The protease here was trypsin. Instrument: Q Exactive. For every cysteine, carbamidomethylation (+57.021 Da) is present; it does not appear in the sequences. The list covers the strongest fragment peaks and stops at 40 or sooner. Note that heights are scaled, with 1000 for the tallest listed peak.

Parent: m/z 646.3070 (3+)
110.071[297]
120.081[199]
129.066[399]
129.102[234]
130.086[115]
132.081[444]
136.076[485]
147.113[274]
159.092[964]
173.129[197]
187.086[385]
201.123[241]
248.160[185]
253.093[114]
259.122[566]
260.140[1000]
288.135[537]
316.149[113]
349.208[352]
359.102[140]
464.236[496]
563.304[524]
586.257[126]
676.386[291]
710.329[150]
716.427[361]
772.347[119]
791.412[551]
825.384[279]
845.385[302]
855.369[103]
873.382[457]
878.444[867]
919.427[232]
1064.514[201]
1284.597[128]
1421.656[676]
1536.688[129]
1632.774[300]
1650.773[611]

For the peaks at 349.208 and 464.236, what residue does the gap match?
The gap equals 115.028 and corresponds to aspartate (D), which has a residue mass of 115.027.

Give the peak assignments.
147.113 (y1 +K); 248.160 (y2 +T); 349.208 (y3 +T); 464.236 (y4 +D); 563.304 (y5 +V); 676.386 (y6 +L); 791.412 (y7 +D); 878.444 (y8 +S); 1064.514 (y9 +W); 1284.597 (y11 +GY); 1421.656 (y12 +H); 1536.688 (y13 +D); 825.384 (y14 2+ +L); 288.135 (b2 +TW); 710.329 (b6); 873.382 (b7 +Y); 845.385 (b14 2+); 129.102 (y1-H2O); 130.086 (y1-NH3); 1632.774 (y14-NH3); 855.369 (b7-H2O); 260.140 (a2); 253.093 (int. DH); 316.149 (int. SDL); 110.071 (imm H); 136.076 (imm Y); 159.092 (imm W)

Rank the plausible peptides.
TWLDHGYWSDLVDTTK
How sure: firm
Other possibilities: none